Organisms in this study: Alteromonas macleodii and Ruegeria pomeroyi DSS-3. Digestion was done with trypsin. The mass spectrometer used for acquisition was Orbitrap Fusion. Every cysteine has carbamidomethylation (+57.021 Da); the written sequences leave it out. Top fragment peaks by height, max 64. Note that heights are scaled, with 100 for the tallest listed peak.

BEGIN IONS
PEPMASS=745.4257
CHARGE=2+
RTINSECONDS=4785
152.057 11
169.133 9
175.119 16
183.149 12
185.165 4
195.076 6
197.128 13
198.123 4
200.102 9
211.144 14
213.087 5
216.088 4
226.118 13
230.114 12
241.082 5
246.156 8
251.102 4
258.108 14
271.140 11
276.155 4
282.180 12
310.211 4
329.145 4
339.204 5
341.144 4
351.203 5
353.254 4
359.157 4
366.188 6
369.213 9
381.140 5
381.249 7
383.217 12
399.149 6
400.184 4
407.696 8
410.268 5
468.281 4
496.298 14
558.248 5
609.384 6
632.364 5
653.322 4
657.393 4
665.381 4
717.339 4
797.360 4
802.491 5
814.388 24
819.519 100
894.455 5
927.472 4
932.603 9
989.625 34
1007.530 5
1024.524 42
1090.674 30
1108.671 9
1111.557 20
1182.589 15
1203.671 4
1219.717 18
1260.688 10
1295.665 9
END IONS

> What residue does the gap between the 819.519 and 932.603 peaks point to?
Between the peaks lies a gap of 113.084, matching leucine or isoleucine (L/I), for which the residue mass is 113.084.

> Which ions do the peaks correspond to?
ion	m/z
y1 +R	175.119
y2 +A	246.156
y3 +H	383.217
y4 +I	496.298
y5 +I	609.384
y7 +PL	819.519
y7++	410.268
y8 +L	932.603
y9 +G	989.625
y10 +T	1090.674
y11 +E	1219.717
b3 +AAQ	271.140
b4 +E	400.184
b6 +TG	558.248
y3-NH3	366.188
y7-NH3	802.491
y12-H2O++	665.381
b7-H2O	653.322
internal-LP-CO	183.149
internal-AQ	200.102
internal-LP	211.144
internal-QE-CO	230.114
internal-QE	258.108
internal-AQE	329.145
internal-QET-H2O	341.144
internal-QET	359.157
internal-TGLP	369.213

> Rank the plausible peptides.
  AAQETGLPLIIHAR [99%]
Likely interfering peptide: VPLASPLPPVCADR (2+, m/z 746.40): b2 197.128, b3 310.211, b4 381.249, b5 468.281, y6 717.339, y7 814.388, y8 927.472, y9 1024.524, y10 1111.557, y11 1182.589